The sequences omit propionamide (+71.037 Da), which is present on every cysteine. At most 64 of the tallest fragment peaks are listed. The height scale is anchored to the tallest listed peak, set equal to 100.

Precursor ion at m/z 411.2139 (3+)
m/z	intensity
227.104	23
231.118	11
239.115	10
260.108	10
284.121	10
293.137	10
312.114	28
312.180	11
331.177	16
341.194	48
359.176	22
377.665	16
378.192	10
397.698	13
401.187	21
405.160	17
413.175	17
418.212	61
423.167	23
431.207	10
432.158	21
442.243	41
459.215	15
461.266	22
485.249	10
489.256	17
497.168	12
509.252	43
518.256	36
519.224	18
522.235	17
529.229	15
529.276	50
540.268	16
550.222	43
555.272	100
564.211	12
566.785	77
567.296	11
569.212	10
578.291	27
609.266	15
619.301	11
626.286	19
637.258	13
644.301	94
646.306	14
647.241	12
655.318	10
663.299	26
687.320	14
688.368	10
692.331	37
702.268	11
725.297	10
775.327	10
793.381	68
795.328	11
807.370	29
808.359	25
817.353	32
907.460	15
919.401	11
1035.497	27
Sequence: VPEITHHCPK
Confidence: 0.99
Alternative assignments: none found
Modified residues: only the fixed ones
Chemical formula: C54H86N16O15S
Protein match: Cell division control protein 42 homolog (CDC42, P60953)
Organism: Homo sapiens
Neutral mass: 1230.620 Da
Assigned peaks: {"y4": 555.27, "y9(2+)": 566.79, "y6": 793.38, "y3": 418.21, "int(THHC)": 550.22, "y8-18(2+)": 509.25, "y5": 692.33, "y8(2+)": 518.26, "y8": 1035.50, "int(PEITH)": 578.29, "y3-17": 401.19, "int(ITHH)": 489.26, "y9(3+)": 378.19}

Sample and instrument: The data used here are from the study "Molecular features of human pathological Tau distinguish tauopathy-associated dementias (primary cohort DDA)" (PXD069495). Organism: Homo sapiens. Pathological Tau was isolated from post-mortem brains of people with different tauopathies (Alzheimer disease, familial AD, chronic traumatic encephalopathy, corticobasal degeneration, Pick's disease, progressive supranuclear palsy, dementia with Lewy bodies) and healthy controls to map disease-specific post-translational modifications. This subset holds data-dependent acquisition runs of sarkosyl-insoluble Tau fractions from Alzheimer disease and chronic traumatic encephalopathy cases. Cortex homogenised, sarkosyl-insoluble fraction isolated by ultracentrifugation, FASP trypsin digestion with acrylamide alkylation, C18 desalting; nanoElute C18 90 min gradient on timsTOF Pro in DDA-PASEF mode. Conditions of this sample: material: cerebral cortex; clinical group: Alzheimer disease; extract: sarkosyl-insoluble fraction. Digestion enzyme: trypsin. Instrument of acquisition: timsTOF Pro.